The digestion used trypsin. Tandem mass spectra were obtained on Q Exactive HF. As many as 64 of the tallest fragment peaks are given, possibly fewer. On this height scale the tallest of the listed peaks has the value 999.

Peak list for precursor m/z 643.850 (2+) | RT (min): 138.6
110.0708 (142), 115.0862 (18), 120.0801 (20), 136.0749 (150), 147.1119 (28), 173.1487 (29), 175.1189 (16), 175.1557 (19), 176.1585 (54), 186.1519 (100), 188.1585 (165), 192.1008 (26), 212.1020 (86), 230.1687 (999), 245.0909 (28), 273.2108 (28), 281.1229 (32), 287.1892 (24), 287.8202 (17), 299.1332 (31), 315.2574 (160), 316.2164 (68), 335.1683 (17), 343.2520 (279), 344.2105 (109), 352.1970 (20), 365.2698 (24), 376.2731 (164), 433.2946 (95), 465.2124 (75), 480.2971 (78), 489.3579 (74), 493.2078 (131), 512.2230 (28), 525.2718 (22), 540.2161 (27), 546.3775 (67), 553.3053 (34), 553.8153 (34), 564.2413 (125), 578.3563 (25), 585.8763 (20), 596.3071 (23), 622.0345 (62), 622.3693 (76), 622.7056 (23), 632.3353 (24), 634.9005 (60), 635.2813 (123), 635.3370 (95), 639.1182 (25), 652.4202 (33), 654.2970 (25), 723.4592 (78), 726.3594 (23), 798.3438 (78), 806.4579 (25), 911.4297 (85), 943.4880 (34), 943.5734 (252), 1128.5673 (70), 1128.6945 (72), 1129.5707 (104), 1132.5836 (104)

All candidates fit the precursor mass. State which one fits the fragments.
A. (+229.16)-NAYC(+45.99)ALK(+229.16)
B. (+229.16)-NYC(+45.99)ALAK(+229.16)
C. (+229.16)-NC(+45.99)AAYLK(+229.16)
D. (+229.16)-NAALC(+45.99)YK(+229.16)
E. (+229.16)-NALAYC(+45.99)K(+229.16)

Choose C, (+229.16)-NC(+45.99)AAYLK(+229.16).

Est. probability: 0.99
Fragment ions:
y1 376.2731
y2 489.3579
y3 652.4202
y4 723.4592
y6 943.4880
b1 344.2105
b2 493.2078
b3 564.2413
b4 635.2813
b5 798.3438
b6 911.4297
a1 316.2164
a2 465.2124
parent-NH3++ 635.3370
immonium Y 136.0749
intact tag 230.1687